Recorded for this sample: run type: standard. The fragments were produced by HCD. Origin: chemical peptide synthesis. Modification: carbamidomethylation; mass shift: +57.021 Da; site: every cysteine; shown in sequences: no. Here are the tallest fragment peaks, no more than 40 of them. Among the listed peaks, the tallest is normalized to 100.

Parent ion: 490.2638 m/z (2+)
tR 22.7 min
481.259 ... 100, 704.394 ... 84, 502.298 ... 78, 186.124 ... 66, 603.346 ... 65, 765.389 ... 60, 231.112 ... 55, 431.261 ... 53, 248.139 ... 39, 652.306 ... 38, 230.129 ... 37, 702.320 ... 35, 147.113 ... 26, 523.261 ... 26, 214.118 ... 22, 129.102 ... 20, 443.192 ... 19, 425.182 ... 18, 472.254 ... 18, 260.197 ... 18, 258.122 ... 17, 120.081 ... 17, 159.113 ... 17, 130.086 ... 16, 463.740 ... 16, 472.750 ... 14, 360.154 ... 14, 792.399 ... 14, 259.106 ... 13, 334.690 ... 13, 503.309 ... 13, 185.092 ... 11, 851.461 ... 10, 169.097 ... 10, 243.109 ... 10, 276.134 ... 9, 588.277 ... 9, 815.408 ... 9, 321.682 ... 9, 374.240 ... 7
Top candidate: QFTTAGNLK
Conf.: secure
Modified residues: none; Molecular formula: C43H70N12O14; Precursor mass error: -0.4 ppm; Explained intensity: 58%; Backbone bonds with an ion: 8 of 8; Residues the ladder does not order: none
Peak assignments: y1 (147.113), y2 (260.197), y3 (374.240), y4 (431.261), y5 (502.298), y6 (603.346), y7 (704.394), y8 (851.461), b2 (276.134), y1-H2O (129.102), y1-NH3 (130.086), b2-H2O (258.122), b2-NH3 (259.106), b3-NH3 (360.154), b6-H2O (588.277), b7-H2O (702.320), b8-H2O (815.408), a2 (248.139), precursor-H2O^2 (481.259), AGN internal (243.109), F immonium (120.081)